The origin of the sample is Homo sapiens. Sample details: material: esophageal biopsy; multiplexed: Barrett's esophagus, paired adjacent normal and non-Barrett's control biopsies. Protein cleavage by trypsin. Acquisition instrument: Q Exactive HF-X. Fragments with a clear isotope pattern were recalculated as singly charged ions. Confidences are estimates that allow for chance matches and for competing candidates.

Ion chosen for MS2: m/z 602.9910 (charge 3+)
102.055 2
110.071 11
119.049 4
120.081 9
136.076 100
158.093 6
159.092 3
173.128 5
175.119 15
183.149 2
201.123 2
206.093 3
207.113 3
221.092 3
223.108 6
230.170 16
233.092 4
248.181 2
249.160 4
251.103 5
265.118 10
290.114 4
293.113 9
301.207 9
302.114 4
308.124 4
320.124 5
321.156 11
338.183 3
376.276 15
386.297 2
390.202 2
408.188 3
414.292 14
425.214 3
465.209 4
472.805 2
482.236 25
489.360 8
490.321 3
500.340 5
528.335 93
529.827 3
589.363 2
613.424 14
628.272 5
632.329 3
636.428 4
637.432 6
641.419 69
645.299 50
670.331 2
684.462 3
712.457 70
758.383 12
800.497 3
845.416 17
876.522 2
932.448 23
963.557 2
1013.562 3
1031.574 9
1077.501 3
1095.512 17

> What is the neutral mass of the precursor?
That works out to 1805.951 Da: (m/z − 1.00728) × 3.

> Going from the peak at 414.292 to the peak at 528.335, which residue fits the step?
The gap equals 114.043 and corresponds to asparagine (N), which has a residue mass of 114.043.

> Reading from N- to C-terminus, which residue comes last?
Arginine, written R.

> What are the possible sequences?
(+229.16)-ALNLAYSSIYGSYR - 0.99

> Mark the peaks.
136.076: Imm-Y; 158.093: y1-NH3; 173.128: int. SI-CO; 175.119: y1; 201.123: int. SI; 221.092: int. YG; 223.108: int. YS-CO; 230.170: whole tag; 233.092: int. YS-H2O; 251.103: int. YS; 290.114: int. YGS-H2O; 301.207: b1; 308.124: int. YGS; 321.156: y2-NH3; 338.183: y2; 386.297: a2; 408.188: y3-NH3; 414.292: b2; 425.214: y3; 465.209: y4-NH3; 482.236: y4; 500.340: a3; 528.335: b3; 613.424: a4; 628.272: y5-NH3; 641.419: b4; 645.299: y5; 684.462: a5; 712.457: b5; 758.383: y6; 845.416: y7; 932.448: y8; 1031.574: b8-H2O; 1077.501: y9-H2O; 1095.512: y9